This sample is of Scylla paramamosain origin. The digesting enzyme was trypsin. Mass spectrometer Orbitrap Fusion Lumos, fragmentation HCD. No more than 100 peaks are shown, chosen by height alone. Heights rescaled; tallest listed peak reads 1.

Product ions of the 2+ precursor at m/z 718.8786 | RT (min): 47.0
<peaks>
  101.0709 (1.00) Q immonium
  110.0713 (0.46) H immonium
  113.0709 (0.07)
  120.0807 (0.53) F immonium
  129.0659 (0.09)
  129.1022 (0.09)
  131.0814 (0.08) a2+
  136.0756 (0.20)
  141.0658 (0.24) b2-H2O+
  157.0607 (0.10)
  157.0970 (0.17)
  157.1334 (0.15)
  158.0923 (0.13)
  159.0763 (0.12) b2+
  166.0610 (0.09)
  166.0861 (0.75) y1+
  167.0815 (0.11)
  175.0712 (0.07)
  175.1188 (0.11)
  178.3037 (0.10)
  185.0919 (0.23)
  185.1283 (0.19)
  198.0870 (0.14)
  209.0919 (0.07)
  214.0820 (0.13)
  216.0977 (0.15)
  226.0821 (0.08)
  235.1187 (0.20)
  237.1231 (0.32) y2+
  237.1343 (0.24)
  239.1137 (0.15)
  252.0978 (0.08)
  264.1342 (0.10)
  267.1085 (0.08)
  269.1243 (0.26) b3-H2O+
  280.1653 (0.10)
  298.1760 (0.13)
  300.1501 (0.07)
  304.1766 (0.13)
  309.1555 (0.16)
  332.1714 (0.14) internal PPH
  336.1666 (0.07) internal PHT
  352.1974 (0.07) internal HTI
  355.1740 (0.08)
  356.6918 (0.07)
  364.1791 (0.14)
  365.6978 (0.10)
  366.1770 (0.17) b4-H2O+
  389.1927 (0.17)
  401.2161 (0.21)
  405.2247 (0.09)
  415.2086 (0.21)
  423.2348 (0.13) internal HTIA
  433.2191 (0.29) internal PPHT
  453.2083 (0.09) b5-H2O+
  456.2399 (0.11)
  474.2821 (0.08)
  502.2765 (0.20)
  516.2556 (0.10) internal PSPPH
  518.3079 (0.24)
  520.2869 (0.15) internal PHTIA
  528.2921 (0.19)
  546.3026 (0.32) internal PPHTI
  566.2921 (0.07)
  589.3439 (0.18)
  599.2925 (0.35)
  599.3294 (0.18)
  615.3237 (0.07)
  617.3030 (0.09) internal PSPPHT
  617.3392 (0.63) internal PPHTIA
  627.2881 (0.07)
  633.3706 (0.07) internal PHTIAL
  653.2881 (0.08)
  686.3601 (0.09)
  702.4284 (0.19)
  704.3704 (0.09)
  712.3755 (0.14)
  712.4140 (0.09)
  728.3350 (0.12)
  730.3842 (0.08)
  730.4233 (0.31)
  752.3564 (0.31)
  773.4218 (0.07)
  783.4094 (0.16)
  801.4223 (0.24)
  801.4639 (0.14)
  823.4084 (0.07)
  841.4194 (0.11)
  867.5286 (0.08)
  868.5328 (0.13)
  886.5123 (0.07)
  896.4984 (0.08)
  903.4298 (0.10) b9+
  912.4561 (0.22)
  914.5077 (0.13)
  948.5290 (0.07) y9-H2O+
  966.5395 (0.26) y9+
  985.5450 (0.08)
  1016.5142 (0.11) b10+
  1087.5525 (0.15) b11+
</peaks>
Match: ASQPSPPHTIALAF
Conf.: 0.99
Competing matches: -
Elemental formula: C66H101N17O19; Error: -2.3 ppm; Explained intensity: 41%; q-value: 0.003; Cleavage: one end was not made by the enzyme; Order not shown by the fragments: A1-S2, Q3-S5, P6-T9